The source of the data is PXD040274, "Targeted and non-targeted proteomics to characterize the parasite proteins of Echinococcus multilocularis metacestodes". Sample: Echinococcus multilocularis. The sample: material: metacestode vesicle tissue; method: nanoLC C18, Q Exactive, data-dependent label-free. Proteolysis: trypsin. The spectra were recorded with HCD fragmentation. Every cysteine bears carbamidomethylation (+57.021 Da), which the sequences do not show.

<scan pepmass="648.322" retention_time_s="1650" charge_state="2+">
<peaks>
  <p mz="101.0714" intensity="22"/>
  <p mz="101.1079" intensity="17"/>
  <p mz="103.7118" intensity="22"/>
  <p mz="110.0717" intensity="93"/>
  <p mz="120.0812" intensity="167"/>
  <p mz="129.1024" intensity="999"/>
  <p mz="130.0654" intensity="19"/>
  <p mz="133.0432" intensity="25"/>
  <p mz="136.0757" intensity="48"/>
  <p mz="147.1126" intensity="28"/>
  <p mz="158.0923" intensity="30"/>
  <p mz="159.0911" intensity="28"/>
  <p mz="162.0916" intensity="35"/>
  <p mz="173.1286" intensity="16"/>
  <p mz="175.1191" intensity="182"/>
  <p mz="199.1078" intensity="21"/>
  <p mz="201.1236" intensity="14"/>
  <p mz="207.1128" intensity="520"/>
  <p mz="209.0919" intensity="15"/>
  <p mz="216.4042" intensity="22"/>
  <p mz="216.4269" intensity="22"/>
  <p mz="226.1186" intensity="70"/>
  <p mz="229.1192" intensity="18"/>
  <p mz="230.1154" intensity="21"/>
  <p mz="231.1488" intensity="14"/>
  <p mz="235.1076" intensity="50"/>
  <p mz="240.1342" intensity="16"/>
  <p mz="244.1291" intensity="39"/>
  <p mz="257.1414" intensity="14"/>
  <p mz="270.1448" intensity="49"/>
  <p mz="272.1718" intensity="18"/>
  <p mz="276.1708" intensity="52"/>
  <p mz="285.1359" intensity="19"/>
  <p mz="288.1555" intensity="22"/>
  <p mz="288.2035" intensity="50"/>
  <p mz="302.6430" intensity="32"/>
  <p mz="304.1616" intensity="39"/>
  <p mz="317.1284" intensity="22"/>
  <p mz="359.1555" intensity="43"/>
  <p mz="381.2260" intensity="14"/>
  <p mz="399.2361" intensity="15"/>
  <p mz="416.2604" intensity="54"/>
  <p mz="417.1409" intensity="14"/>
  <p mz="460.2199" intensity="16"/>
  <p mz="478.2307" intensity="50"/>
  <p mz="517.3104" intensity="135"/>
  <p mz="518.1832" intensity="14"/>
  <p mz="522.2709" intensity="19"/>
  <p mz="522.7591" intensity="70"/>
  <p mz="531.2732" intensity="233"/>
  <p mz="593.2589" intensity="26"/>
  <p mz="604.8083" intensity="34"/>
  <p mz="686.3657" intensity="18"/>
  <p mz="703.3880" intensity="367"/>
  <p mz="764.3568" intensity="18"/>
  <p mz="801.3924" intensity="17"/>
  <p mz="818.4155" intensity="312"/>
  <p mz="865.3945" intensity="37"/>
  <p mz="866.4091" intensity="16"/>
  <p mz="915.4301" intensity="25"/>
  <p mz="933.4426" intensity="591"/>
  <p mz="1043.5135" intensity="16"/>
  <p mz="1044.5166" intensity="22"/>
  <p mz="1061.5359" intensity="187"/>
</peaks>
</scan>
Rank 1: SFKDDWTQIR - almost certain, 99%
Modifications: none
Chemical formula: C58H86N16O18
Monoisotopic mass: 1294.6306 Da
Matched intensity: 65%
Backbone bonds with an ion: 9 of 9
From protein: 26S proteasome non-ATPase regulatory subunit 13 (EmuJ_001148200, A0A068YGJ1)
Residues: 13-22
Taxon: Echinococcus multilocularis
Residues the ladder does not order: none
Identified fragments: [(101.0714, "immonium Q"), (101.1079, "immonium K"), (120.0812, "immonium F"), (158.0923, "y1-NH3+"), (159.0911, "immonium W"), (175.1191, "y1+"), (207.1128, "a2+"), (230.1154, "int(TQ)"), (235.1076, "b2+"), (244.1291, "int(KD)"), (276.1708, "int(FK)"), (288.2035, "y2+"), (359.1555, "int(KDD)"), (399.2361, "y3-NH3+"), (416.2604, "y3+"), (417.1409, "int(DDW)"), (460.2199, "b4-H2O+"), (478.2307, "b4+"), (517.3104, "y4+"), (522.2709, "y8-H2O++"), (522.7591, "y8-NH3++"), (531.2732, "y8++"), (593.2589, "b5+"), (604.8083, "y9++"), (686.3657, "y5-NH3+"), (703.3880, "y5+"), (801.3924, "y6-NH3+"), (818.4155, "y6+"), (915.4301, "y7-H2O+"), (933.4426, "y7+"), (1044.5166, "y8-NH3+"), (1061.5359, "y8+")]